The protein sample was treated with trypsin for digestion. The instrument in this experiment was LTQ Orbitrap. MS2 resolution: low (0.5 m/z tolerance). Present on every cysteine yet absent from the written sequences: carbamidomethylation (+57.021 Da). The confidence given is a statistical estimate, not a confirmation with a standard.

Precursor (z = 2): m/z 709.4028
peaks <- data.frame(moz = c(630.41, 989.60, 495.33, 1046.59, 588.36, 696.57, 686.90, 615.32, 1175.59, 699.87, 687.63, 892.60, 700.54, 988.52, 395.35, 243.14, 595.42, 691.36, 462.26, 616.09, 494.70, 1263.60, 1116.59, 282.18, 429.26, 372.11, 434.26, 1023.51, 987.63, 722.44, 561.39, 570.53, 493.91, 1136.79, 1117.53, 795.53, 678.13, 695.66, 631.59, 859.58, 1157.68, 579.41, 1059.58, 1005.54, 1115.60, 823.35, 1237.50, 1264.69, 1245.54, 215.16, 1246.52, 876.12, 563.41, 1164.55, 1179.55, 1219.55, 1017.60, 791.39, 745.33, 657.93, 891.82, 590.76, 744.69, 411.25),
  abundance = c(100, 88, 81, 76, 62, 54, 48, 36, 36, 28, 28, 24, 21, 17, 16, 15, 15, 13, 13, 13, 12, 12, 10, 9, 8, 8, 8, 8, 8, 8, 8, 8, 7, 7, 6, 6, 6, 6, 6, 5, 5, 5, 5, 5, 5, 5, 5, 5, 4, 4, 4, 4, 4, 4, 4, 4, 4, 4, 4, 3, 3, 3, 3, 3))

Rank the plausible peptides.
LEEGPPVTTVLTR[Label:13C(6)], confident

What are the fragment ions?
989.60 -> y9 | 495.33 -> y9++ | 1046.59 -> y10 | 588.36 -> y11++ | 696.57 -> y6 | 1175.59 -> y11 | 892.60 -> y8 | 700.54 -> precursor-H2O++ | 395.35 -> y3 | 243.14 -> b2 | 595.42 -> y5 | 282.18 -> y2 | 429.26 -> b4 | 372.11 -> b3 | 1023.51 -> b10 | 722.44 -> b7 | 1136.79 -> b11 | 795.53 -> y7 | 1157.68 -> y11-H2O | 579.41 -> y11-H2O++ | 1005.54 -> b10-H2O | 823.35 -> b8 | 215.16 -> a2 | 411.25 -> b4-H2O

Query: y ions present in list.
y2, y3, y5, y6, y7, y8, y9, y10 and y11.

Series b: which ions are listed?
b2, b3, b4, b7, b8, b10 and b11.